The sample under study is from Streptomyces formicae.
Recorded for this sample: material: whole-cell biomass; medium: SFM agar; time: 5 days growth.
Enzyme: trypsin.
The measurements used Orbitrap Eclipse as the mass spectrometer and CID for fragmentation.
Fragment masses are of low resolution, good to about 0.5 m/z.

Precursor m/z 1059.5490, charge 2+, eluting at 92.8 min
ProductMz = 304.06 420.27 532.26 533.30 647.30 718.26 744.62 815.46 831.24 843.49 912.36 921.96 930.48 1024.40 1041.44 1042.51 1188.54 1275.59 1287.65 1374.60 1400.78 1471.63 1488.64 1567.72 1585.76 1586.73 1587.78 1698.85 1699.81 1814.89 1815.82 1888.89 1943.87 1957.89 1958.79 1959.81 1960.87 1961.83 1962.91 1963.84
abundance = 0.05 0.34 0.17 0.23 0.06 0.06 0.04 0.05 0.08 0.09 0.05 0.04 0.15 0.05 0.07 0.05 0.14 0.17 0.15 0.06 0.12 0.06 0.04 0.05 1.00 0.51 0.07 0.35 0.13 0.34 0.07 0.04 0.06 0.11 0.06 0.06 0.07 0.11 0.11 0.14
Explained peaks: {"y2+": 304.06, "y4+": 532.26, "y5+": 647.30, "y6+": 718.26, "y7+": 831.24, "y11+": 1275.59, "y12+": 1374.60, "y13+": 1488.64, "y14+": 1585.76, "y15+": 1698.85, "b1+": 420.27, "b2+": 533.30, "b5+": 843.49, "b9+": 1287.65, "b10+": 1400.78, "b14+": 1814.89, "b15+": 1943.87, "y14-H2O+": 1567.72, "a5+": 815.46, "y8+ or b6+": 930.48, "y10+ or b8+": 1188.54, "b14+ 13C": 1815.82}
Best hit: (+304.21)-DIPNVSEEVLADLDER (confidence 99%)
Formula: C84[13C]7H149N21[15N]2O34 | Mass error: +1.0 ppm | Intensity explained: 68% | Bonds covered: 11 of 15 | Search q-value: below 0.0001 | Protein match: DNA-directed RNA polymerase subunit beta (rpoB, A0A291QE99) | Protein positions: 758-773 | Species: Streptomyces formicae